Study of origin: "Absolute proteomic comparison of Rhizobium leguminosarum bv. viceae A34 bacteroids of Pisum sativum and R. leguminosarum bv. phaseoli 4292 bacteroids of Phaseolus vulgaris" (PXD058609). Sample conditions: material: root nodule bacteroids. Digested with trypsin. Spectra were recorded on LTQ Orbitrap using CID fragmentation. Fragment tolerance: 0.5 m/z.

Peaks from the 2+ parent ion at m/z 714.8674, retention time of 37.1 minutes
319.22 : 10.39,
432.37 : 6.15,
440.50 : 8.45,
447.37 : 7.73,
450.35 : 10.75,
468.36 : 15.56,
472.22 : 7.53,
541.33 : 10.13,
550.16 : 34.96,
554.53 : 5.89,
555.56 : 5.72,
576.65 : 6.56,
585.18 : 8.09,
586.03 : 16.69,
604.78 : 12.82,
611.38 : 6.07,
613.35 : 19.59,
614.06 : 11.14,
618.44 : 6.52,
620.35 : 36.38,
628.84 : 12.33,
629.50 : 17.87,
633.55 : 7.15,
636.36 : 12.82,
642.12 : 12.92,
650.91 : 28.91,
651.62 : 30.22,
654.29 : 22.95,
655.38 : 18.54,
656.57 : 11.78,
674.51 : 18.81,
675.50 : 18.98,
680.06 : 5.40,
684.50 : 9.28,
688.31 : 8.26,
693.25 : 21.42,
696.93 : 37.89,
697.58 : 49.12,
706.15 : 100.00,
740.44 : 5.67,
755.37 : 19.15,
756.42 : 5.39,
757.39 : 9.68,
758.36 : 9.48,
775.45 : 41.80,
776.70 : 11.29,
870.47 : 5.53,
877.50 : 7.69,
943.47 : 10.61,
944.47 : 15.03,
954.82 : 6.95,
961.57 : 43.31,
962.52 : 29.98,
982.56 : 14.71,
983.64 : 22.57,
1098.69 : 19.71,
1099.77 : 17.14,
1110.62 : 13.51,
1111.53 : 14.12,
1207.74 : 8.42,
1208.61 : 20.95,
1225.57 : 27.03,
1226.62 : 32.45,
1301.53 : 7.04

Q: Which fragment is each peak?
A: 319.22 y3 +DGK, 447.37 y4 +K, 674.51 y7 +GGL, 775.45 y8 +T, 961.57 y9 +W, 1098.69 y10 +H, 550.16 y10++, 628.84 y12++ +SA, 468.36 b5, 654.29 b6 +W, 755.37 b7 +T, 982.56 b10 +GGL, 1110.62 b11 +K, 1225.57 b12 +D, 613.35 b12++, 757.39 y8-H2O, 944.47 y9-NH3, 472.22 y9-H2O++, 636.36 b6-H2O, 1208.61 b12-NH3, 706.15 prec-H2O++, 756.42 b7 isotope, 962.52 y9 isotope, 1099.77 y10 isotope

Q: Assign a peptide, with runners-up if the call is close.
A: TASAHWTGGLKDGK
Certainty: confident

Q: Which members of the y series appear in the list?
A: y3, y4, y7, y8, y9, y10 and y12.

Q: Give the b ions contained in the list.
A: b5, b6, b7, b10, b11 and b12.

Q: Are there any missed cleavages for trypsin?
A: Uncut after K11; total 1.